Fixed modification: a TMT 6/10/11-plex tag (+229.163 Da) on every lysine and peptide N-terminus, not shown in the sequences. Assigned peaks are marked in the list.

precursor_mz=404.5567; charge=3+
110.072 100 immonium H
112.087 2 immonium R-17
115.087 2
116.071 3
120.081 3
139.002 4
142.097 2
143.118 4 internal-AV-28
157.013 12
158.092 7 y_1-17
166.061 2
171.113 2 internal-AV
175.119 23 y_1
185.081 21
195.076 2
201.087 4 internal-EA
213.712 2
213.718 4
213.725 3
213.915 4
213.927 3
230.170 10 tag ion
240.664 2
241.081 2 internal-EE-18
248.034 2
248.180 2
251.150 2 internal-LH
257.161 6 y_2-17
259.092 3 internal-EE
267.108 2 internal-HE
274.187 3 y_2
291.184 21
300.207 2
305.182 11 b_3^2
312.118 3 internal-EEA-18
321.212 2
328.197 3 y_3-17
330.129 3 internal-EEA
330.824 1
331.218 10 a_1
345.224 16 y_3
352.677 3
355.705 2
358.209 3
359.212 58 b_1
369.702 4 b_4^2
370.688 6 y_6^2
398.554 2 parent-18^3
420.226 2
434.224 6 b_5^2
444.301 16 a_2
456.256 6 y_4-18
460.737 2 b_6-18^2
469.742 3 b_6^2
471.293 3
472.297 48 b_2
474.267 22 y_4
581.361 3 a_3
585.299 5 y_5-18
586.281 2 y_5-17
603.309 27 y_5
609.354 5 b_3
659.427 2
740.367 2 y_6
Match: ELHEEAVR
Conf.: almost certain, 99%
Modifications: only the fixed ones; Formula: C49[13C]4H87N14[15N]O17; Matched intensity: 79%; Protein: Dystrophin (DMD, A0A9L0RJK9); Neutral mass: 1210.648 Da; Residues the ladder does not order: none

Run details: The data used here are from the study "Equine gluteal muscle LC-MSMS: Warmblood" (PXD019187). The sample was prepared from Equus caballus. Recorded for this sample: strain: Warmblood; material: gluteus medius muscle; mixed groups: myofibrillar myopathy and control horses in one TMT10 set; extract: RIPA buffer protein extract, tryptic peptides. Cleaved with trypsin. Note that the instrument was Q Exactive HF.